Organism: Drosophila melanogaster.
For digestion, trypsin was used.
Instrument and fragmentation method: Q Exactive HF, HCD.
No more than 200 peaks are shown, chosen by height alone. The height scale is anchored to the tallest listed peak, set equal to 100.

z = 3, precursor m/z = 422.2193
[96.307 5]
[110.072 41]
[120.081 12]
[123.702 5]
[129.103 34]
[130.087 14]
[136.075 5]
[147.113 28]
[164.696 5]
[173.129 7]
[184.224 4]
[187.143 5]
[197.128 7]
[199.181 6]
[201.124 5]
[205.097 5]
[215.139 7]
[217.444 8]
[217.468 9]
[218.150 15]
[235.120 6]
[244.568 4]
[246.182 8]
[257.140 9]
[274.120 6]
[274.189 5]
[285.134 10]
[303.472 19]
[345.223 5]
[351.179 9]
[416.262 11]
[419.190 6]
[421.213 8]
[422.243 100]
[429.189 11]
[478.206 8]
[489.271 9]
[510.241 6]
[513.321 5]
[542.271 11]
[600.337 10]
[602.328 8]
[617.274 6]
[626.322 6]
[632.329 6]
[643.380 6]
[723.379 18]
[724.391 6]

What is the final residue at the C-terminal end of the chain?
Lysine, K.

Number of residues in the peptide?
11 residues in total.

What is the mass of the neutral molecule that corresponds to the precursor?
Taking the proton mass 1.00728 off the m/z and then multiplying by 3 gives 1263.636 Da.

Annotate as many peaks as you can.
147.113 (y1); 246.182 (y2); 489.271 (y4); 626.322 (y5); 723.379 (y6); 285.134 (b2); 429.189 (b4); 542.271 (b5); 510.241 (b9^2+); 129.103 (y1-18); 130.087 (y1-17); 257.140 (a2); 235.120 (internal PH); 478.206 (internal PHNE); 110.072 (Imm-H); 120.081 (Imm-F)

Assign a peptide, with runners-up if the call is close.
HFSGIPHNEVK (0.99)

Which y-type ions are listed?
y1, y2, y4, y5 and y6.

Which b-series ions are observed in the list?
b2, b4, b5 and b9.

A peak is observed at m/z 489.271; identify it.
The identity of the m/z 489.271 peak is y4: the last 4 residues (NEVK), charge 1+.

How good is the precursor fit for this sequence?
Referenced to the computed m/z of 422.2193, the error is 0.0 ppm.